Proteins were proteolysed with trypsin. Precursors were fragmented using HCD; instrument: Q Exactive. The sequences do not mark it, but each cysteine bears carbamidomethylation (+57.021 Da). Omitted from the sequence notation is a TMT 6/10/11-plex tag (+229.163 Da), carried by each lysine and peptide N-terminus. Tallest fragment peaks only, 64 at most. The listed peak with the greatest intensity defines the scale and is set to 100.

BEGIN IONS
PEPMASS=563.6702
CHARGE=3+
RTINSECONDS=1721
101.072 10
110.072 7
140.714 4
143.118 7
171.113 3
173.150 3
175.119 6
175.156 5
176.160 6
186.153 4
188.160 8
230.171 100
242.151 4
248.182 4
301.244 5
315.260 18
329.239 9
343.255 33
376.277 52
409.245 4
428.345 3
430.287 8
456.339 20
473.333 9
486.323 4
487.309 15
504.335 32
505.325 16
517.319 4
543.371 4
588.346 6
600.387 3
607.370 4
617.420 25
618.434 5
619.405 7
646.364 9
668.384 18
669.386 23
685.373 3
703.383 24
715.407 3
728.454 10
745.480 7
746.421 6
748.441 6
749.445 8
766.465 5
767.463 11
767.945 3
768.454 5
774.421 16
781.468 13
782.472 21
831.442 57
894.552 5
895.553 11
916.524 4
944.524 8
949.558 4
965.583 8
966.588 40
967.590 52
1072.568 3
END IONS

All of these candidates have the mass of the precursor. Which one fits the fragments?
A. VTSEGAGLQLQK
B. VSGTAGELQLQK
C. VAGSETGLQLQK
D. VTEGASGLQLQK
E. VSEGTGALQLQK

A = VTSEGAGLQLQK. Matching b and y ions: 12 for A, 8 for B, 9 for C, 10 for D and 9 for E.

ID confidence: 99%
Marked peaks: 376.277 y1, 504.335 y2, 617.420 y3, 745.480 y4, 329.239 b1, 430.287 b2, 517.319 b3, 646.364 b4, 703.383 b5, 774.421 b6, 831.442 b7, 944.524 b8, 486.323 y2-H2O, 487.309 y2-NH3, 728.454 y4-NH3, 685.373 b5-H2O, 301.244 a1, 242.151 int AGL, 101.072 imm Q, 230.171 intact tag